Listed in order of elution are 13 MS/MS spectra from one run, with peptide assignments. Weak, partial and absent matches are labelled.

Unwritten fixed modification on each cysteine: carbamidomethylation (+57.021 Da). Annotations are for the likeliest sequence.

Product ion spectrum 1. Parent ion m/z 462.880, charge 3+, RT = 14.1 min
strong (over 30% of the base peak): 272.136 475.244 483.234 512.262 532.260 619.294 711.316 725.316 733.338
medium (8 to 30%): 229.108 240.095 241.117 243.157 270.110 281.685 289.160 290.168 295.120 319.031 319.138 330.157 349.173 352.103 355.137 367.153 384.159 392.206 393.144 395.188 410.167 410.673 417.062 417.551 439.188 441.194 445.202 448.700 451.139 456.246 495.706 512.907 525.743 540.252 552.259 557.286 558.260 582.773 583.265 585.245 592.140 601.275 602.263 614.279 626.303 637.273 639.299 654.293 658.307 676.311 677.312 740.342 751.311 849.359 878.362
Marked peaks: a3 (243.16), PDG internal (270.11), y2-17 (272.14), y2 (289.16), b7-17(2+) (319.14), y3 (475.24), b5 (483.23), y4 (532.26), b6 (540.25), y5-18 (601.28), y5-17 (602.26), y5 (619.29), a7 (626.30), b7-17 (637.27), b7 (654.29), y6-18 (658.31), y6 (676.31), b8 (711.32), y7 (733.34), b9-17 (751.31)
Putative IDs:
1) GGRPDGNGGSGWNR - 0.99
PTMs: none
Calculated mass: 1385.6185 Da
Matched intensity: 49%

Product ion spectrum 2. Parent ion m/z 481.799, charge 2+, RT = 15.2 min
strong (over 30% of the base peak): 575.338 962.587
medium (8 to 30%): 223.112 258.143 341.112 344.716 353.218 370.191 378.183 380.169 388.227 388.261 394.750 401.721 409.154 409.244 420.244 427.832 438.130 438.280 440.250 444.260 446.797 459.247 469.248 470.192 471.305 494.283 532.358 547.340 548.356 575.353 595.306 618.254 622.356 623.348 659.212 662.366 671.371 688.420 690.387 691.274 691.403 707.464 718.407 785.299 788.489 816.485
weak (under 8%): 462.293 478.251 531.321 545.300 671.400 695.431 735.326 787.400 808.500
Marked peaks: y2-17 (258.14), b6(2+) (344.72), y3 (388.26), b4 (438.28), a5 (547.34), b5 (575.34), y5 (622.36), b6-17 (671.40), b6 (688.42), a7 (788.49), b7 (816.49), p (962.59)
Putative IDs:
1) RLAPHLQK - 0.98
PTMs: none
Calculated mass: 961.5821 Da
Matched intensity: 34%

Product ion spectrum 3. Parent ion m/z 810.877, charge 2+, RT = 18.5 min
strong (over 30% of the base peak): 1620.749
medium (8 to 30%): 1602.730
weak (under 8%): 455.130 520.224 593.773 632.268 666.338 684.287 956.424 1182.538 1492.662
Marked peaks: y6 (666.34), p (1620.75)
Putative IDs:
1) ARPDRDEDMVMTGK - 0.60

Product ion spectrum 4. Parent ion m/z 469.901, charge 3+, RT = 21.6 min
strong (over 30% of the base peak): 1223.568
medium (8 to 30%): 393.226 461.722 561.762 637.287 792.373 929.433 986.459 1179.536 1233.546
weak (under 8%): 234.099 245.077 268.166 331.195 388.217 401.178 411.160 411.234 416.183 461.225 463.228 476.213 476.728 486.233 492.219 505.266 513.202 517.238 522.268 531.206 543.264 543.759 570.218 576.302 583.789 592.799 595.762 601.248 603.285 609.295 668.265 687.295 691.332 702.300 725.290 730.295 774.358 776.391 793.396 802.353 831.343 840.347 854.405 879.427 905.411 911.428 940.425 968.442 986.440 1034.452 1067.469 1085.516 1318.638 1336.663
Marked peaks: DE internal (245.08), b3-18 (268.17), y3 (393.23), ERD internal (401.18), y7(2+) (461.72), AEER internal (486.23), y8-18(2+) (517.24), y4 (522.27), b10(2+) (543.76), y9(2+) (561.76), y10-18(2+) (603.29), y5 (637.29), y6 (793.40), y7-17 (905.41), y8-17 (1034.45), y10 (1223.57), y11-18 (1318.64), y11 (1336.66)
Putative IDs:
1) AITAEERDEAFR - 0.99
PTMs: none
Calculated mass: 1406.6790 Da
Matched intensity: 52%

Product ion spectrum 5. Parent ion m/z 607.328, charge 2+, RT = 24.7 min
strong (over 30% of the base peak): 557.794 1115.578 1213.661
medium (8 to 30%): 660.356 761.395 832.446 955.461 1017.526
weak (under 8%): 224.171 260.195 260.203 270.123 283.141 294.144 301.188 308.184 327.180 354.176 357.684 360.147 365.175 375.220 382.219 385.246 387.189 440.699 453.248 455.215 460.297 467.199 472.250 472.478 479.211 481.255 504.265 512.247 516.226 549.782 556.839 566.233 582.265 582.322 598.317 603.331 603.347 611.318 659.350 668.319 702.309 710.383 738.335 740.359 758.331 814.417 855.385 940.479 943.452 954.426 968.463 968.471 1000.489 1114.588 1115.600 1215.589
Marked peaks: y2 (260.20), PGQ internal (283.14), PGQA internal (354.18), y3 (375.22), TGVE internal (387.19), b5 (453.25), y4 (504.27), PGQATG internal (512.25), y11(2+) (557.79), p-18(2+) (598.32), y5 (603.33), b7 (611.32), y6 (660.36), b8 (710.38), y7 (761.40), y8-18 (814.42), y8 (832.45), y10-17 (1000.49), y10 (1017.53), y11 (1114.59), y11+i (1115.60)
Putative IDs:
1) VPGQATGVEDLK - 0.99
PTMs: none
Calculated mass: 1212.6350 Da
Matched intensity: 39%

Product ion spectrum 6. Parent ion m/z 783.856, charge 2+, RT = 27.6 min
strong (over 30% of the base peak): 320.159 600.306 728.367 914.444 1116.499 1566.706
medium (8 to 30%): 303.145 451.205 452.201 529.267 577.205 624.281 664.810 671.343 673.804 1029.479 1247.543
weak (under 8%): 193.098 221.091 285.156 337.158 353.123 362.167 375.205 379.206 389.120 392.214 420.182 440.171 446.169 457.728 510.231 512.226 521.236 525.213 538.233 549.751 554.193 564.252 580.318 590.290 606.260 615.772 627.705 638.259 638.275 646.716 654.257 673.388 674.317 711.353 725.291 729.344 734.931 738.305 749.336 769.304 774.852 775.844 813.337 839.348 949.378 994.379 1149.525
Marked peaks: a2 (193.10), b2 (221.09), b3 (320.16), y4 (392.21), SDWG internal (446.17), b4 (451.21), y9(2+) (457.73), y5 (529.27), b5 (538.23), y11-18(2+) (549.75), y6 (600.31), y12-17(2+) (615.77), y12(2+) (624.28), y13-18(2+) (664.81), y7 (671.34), y13(2+) (673.80), y8-17 (711.35), y8 (728.37), p-18(2+) (774.85), b7 (839.35), y9 (914.44), b9-18 (949.38), y10 (1029.48), y11 (1116.50), y12 (1247.54)
Putative IDs:
1) GYVMSDWGAAHSSAK - 0.99
PTMs: none
Calculated mass: 1565.6933 Da
Matched intensity: 58%

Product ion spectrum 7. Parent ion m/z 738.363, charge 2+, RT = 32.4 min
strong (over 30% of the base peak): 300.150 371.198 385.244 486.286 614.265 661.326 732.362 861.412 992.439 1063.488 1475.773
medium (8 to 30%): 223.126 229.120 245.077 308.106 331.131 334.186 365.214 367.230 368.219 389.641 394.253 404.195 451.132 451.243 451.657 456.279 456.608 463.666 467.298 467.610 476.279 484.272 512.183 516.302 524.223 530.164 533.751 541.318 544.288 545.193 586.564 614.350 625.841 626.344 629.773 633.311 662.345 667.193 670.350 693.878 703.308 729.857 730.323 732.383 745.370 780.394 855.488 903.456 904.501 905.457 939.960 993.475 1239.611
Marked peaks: b2 (229.12), b3 (300.15), a5 (456.28), b5 (484.27), y6 (661.33), p-17(2+) (729.86), y7 (732.36), y8 (861.41), y9 (992.44), y10 (1063.49)
Putative IDs:
1) LDAIAMEAAEQTGR - 0.99
PTMs: none
Calculated mass: 1474.7086 Da
Matched intensity: 33%

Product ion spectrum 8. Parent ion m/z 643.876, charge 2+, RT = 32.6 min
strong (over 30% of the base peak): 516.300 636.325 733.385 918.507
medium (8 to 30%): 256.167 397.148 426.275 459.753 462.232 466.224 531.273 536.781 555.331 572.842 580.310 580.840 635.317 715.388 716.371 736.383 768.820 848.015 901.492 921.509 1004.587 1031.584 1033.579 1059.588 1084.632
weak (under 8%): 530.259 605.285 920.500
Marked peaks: b3 (256.17), b5 (426.28), y9(2+) (459.75), y4 (466.22), y10(2+) (516.30), PGLFD internal (530.26), y11(2+) (572.84), y6 (636.33), y7-18 (715.39), y7-17 (716.37), y7 (733.39), y9-17 (901.49), y9 (918.51), y10 (1031.58)
Putative IDs:
1) AAIIGKPGLFDGK - 0.99
PTMs: none
Calculated mass: 1285.7394 Da
Matched intensity: 58%

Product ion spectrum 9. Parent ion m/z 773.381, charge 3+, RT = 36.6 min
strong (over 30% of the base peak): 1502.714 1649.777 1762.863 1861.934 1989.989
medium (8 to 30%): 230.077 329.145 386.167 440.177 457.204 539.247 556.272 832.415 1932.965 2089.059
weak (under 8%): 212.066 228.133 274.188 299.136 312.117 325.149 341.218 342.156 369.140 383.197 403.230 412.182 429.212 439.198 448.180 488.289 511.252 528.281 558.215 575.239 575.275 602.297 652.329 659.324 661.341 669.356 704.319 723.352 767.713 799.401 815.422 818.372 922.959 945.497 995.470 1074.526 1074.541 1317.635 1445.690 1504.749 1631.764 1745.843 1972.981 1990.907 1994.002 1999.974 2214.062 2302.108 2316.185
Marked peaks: b2-18 (212.07), VGA internal (228.13), b2 (230.08), y2 (274.19), b3-17 (312.12), b3 (329.15), GAVI internal (341.22), b4-17 (369.14), b4 (386.17), y3 (403.23), a5 (429.21), b5-18 (439.20), b5-17 (440.18), FGQD internal (448.18), b5 (457.20), a6 (528.28), b6-17 (539.25), b6 (556.27), y5 (575.28), b7-17 (652.33), y11(2+) (659.32), b7 (669.36), y6 (704.32), y12(2+) (723.35), p-17(3+) (767.71), b8-17 (799.40), y7 (832.42), y16-17(2+) (922.96), y8 (945.50), y9 (1074.54), y11 (1317.64), y12 (1445.69), y13 (1502.71), y14-18 (1631.76), y14 (1649.78), y15-17 (1745.84), y15 (1762.86), y16 (1861.93), y17 (1932.97), y18-17 (1972.98), y18 (1989.99), y19 (2089.06)
Putative IDs:
1) DNVGAVIFGQDQEIKEGDEVR - 0.98
PTMs: none
Calculated mass: 2317.1186 Da
Matched intensity: 90%

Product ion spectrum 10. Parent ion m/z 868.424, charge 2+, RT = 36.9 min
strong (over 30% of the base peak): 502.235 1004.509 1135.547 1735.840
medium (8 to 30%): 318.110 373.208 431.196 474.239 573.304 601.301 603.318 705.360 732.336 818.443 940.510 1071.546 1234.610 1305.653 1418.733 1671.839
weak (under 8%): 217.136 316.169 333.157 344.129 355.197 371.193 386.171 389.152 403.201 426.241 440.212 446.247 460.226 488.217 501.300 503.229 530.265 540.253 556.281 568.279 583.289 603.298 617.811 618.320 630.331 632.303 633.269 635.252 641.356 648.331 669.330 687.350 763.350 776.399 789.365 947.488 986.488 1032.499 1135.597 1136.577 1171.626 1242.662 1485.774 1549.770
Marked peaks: MLA internal (316.17), b3 (318.11), GM(ox)K internal (333.16), y3-18 (355.20), y3 (373.21), a4 (403.20), b4 (431.20), y8(2+) (474.24), y4 (501.30), b5 (502.24), y10(2+) (568.28), a6 (573.30), b6-18 (583.29), b6 (601.30), y11(2+) (617.81), y5-18 (630.33), y5 (648.33), y6-18 (687.35), y6 (705.36), b7 (732.34), b8 (789.37), y7 (818.44), y9-64 (940.51), y8 (947.49), y9-18 (986.49), y9 (1004.51), y10-64 (1071.55), y10 (1135.55), y11 (1234.61), y12 (1305.65), y13 (1418.73), y14-64 (1485.77), y14 (1549.77), p (1735.84)
Putative IDs:
1) GEMLAVMGELGM(ox)KPEK - 0.99
PTMs: oxidation on M12
Calculated mass: 1734.8355 Da
Matched intensity: 78%

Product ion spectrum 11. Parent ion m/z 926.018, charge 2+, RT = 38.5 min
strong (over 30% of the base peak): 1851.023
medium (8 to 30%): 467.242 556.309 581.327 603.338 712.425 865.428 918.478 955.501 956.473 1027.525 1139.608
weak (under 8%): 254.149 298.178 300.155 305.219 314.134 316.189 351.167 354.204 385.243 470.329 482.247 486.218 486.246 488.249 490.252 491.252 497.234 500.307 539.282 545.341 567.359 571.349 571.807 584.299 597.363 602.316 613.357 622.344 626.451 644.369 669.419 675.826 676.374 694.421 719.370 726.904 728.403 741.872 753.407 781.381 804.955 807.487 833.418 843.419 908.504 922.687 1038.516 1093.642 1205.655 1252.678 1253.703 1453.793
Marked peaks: b3 (300.16), ILAS internal (385.24), QLDE internal (486.22), y4 (490.25), b6-18 (581.33), y5 (603.34), y12(2+) (676.37), b7-18 (694.42), b7 (712.43), y13(2+) (726.90), y15(2+) (804.96), b8-18 (807.49), y8 (955.50), y10 (1139.61), y11 (1252.68), p (1851.02)
Putative IDs:
1) IEGVTVILASHQLDEVK - 0.99
PTMs: none
Calculated mass: 1850.0149 Da
Matched intensity: 45%

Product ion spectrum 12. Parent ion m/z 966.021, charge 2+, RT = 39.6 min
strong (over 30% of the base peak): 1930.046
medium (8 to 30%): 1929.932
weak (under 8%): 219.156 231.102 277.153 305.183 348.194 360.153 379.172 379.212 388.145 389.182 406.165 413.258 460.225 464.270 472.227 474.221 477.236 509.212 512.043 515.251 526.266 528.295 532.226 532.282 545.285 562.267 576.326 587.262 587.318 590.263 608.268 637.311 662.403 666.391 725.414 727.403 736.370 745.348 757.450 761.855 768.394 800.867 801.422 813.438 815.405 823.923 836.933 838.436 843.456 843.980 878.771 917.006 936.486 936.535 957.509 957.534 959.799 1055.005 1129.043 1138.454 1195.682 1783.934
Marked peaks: b3 (348.19), b4 (477.24), b5-18 (590.26), b5 (608.27), y12(2+) (662.40), b6 (736.37), y7 (757.45), b7-18 (815.41), p-17(2+) (957.51), y11 (1195.68)
Putative IDs:
1) VFTEMKPDIIFHAAALK - 0.90
PTMs: none
Calculated mass: 1930.0386 Da
Matched intensity: 10%

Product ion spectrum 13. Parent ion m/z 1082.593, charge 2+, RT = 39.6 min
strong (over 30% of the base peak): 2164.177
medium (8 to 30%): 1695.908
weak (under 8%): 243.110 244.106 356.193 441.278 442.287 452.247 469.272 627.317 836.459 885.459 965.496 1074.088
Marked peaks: b3 (243.11), b4 (356.19), b5-17 (452.25), b5 (469.27), y8 (836.46), y9 (965.50), p-17(2+) (1074.09), y16 (1695.91), p (2164.18)
Putative IDs:
1) GANLIPLQGVHVEPIGTYSAK - 0.90
PTMs: none
Calculated mass: 2163.1688 Da
Matched intensity: 94%

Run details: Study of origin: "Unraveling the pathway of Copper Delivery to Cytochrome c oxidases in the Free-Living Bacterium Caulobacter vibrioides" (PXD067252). The sample under study is from Caulobacter vibrioides NA1000. Sample conditions: strain: NA1000; material: whole cells. Digestion protease: trypsin. MS instrument: timsTOF Pro.